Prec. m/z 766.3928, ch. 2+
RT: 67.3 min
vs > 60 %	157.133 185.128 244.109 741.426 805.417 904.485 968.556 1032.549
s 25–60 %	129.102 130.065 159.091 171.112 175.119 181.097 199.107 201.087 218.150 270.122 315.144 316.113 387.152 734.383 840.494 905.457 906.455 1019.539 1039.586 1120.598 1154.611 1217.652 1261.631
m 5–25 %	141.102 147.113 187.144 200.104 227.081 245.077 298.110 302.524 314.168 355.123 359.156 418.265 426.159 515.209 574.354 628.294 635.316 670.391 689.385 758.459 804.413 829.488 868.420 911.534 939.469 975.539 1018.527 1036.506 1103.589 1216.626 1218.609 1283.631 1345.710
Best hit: IAEDAGAVAVM[Oxidation]ALER
Match probability: 99%
Lower-ranked matches: nothing close
Chemical formula: C64H110N18O23S | Precursor error: -0.1 ppm | Bond coverage: 10 of 14 | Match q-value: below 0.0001 | Precursor neutral mass: 1530.771 Da | Order taken from the database: I1-A2, M11-E14
Marked peaks: {"a2": 157.133, "y1": 175.119, "b2": 185.128, "int(AGA)": 200.104, "b3": 314.168, "int(AED)": 316.113, "int(AEDA)": 387.152, "b7": 628.294, "y5": 635.316, "y6": 734.383, "y7-CH4SO": 741.426, "y7": 805.417, "y8-CH4SO": 840.494, "y8": 904.485, "y9": 975.539, "y10": 1032.549, "y11-CH4SO": 1039.586, "y11": 1103.589, "y12-CH4SO": 1154.611, "y12": 1218.609}

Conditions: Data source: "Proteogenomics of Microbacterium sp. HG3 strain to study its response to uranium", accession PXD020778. Organism(s): Microbacterium sp. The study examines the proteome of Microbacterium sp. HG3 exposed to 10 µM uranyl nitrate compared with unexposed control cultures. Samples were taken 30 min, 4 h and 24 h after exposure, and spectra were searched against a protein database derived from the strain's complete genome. Conditions of this sample: strain: HG3. Enzyme used for proteolysis: trypsin. Run on Q Exactive HF.